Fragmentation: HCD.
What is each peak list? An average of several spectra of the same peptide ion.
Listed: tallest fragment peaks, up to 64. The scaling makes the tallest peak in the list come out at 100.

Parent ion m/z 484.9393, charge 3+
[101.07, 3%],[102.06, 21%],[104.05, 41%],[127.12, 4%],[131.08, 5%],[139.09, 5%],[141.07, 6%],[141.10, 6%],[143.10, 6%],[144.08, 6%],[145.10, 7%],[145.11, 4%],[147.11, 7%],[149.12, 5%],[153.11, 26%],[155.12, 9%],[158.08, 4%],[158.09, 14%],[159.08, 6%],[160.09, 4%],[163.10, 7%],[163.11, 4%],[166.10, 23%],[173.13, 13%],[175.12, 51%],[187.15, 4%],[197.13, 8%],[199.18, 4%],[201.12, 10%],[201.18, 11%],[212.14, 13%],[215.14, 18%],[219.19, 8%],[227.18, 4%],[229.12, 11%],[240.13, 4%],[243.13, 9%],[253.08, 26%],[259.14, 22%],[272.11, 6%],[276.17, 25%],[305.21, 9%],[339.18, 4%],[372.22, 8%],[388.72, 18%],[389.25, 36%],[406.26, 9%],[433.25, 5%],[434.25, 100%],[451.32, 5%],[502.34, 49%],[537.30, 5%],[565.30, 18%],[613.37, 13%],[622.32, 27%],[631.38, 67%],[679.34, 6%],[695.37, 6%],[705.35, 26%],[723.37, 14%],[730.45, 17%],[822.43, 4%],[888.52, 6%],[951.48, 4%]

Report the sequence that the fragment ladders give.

Precursor: m/z 484.9393; charge: 3+; neutral mass: 1451.796 Da.

The y ladder begins at 19.018 (water plus a proton) and is read from the C-terminus:
y1 175.12: +156.10 = R
y2 276.17: +101.05 = T
y3 389.25: +113.08 = L/I
y4 502.34: +113.09 = L/I
y5 631.38: +129.04 = E
y6 730.45: +99.07 = V
y8 888.52: +158.07 = perhaps A + S, or G + T (order unknown)
From the last y ion to the whole peptide (MH+): 564.28 = perhaps E + M, after taking off the terminal +304.21 (order unknown)

The b ions, taken from the N-terminus, build up from a proton (1.007):
b1 434.25: +433.24 = E with the terminal +304.21
b2 565.30: +131.05 = M
b3 622.32: +57.02 = G
b4 723.37: +101.05 = T
b5 822.43: +99.06 = V
b6 951.48: +129.05 = E

Peptide matched to the spectrum: (+304.21)-EMGTVELLTR, computed mass 1451.796 Da. The steps do not tell L from I, so the letters chosen there are not shown by the ladders.

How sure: 0.99
Peak annotations:
ion	m/z
E immonium	102.06
M immonium	104.05
int. GT-CO	131.08
int. GT-H2O	141.07
y1-NH3	158.09
int. GT	159.08
int. TV-CO	173.13
y1	175.12
int. LT-CO	187.15
int. LT-H2O	197.13
int. LL-CO	199.18
int. TV	201.12
int. LT	215.14
int. LL	227.18
int. VE	229.12
int. EL	243.13
y2-NH3	259.14
y2	276.17
intact tag	305.21
y3-NH3	372.22
y3	389.25
a1	406.26
b1	434.25
y4	502.34
a2	537.30
b2	565.30
y5-H2O	613.37
b3	622.32
y5	631.38
a4	695.37
b4-H2O	705.35
b4	723.37
y6	730.45
b5	822.43
y8	888.52
b6	951.48